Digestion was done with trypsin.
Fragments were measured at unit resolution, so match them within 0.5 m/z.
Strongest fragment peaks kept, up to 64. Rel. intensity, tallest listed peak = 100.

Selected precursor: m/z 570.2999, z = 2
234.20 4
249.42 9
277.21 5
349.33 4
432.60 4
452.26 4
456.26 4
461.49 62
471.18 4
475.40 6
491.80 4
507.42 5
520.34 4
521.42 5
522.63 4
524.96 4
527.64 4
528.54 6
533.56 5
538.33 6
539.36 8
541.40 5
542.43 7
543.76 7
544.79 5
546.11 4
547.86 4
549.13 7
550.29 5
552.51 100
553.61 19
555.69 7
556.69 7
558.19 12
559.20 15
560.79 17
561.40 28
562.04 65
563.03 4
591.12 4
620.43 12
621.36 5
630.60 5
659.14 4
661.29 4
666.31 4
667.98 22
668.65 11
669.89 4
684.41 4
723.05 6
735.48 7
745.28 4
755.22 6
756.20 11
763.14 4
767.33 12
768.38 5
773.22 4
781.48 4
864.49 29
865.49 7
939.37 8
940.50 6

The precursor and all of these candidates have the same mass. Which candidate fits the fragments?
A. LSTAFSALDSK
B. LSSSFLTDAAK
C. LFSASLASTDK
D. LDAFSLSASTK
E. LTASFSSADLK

Answer: A
The b and y ions that match come to 7 for A, 2 for B, 1 for C, 1 for D and 4 for E.

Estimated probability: 95%
Peak identities:
234.20 y2
461.49 y9-H2O^2
520.34 b5
561.40 parent-H2O^2
620.43 y6
621.36 y6+i
767.33 y7
768.38 y7+i
939.37 y9
940.50 y9+i